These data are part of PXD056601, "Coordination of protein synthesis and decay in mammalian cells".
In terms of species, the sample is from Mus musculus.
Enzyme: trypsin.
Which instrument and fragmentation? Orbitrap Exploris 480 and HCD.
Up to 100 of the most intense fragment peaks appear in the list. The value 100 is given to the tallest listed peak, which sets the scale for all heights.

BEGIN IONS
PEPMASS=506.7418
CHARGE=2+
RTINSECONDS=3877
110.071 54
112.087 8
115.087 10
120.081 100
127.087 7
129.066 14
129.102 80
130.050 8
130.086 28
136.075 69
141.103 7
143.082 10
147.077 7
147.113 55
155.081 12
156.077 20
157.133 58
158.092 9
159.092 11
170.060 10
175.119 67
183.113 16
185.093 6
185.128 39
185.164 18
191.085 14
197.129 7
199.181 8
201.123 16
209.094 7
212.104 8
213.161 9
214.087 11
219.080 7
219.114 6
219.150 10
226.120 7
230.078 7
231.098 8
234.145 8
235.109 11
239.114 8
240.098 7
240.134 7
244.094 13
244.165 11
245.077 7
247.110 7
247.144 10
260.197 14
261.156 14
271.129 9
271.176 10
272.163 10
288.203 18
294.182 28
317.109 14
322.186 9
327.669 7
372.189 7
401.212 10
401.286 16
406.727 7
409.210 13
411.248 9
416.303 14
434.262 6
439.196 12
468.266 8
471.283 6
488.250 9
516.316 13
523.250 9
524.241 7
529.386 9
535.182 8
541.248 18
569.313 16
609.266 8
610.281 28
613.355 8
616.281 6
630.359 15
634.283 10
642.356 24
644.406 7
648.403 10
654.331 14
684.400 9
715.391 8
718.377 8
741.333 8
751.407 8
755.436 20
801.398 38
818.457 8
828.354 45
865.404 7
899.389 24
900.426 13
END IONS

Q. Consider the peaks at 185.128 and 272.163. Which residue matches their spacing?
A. Between the peaks lies a gap of 87.035, matching serine (S), for which the residue mass is 87.032.

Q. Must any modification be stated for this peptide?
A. None.

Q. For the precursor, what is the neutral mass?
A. 1011.469 Da, from (m/z − 1.00728) × 2.

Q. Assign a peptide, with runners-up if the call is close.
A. LASMSNDFK (secure, 99%)

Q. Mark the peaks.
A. 147.113 y1, 294.182 y2, 409.210 y3, 523.250 y4, 610.281 y5, 741.333 y6, 828.354 y7, 899.389 y8, 185.128 b2, 272.163 b3, 129.102 y1-H2O, 130.086 y1-NH3, 157.133 a2, 244.165 a3, 317.109 internal SND, 120.081 imm(F)